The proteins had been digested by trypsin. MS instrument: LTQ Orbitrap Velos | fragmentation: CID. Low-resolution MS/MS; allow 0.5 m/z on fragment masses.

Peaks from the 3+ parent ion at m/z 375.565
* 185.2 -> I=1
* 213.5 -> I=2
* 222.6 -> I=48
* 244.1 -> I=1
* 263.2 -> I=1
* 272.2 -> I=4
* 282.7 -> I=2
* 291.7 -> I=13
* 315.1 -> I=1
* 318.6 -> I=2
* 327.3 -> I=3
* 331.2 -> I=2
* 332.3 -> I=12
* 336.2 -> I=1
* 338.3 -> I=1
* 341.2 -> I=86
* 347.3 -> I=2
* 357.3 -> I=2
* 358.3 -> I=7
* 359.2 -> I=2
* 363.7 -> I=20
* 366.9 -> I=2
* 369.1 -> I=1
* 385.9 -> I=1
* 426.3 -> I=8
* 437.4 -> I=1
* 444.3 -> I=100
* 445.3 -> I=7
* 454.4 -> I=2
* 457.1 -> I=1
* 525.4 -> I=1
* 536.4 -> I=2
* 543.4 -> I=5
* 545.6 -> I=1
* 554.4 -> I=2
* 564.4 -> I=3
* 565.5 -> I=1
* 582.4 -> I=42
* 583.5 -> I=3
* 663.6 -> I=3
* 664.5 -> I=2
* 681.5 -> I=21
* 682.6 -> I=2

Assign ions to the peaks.
347.3 = y3 | 444.3 = y4 | 222.6 = y4^2 | 543.4 = y5 | 272.2 = y5^2 | 582.4 = b5 | 291.7 = b5^2 | 681.5 = b6 | 341.2 = b6^2 | 564.4 = b5-18 | 282.7 = b5-18^2 | 663.6 = b6-18 | 332.3 = b6-18^2 | 445.3 = y4 M+1 | 565.5 = b5-18 M+1 | 583.5 = b5 M+1 | 682.6 = b6 M+1

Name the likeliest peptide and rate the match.
QLLVQVPTAR
Probability: 99%

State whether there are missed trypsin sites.
None were missed.

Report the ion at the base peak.
m/z 444.3 is identified as y4, representing the last 4 residues (PTAR), charge 1+.

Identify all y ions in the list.
y3, y4 and y5.

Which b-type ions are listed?
b5 and b6.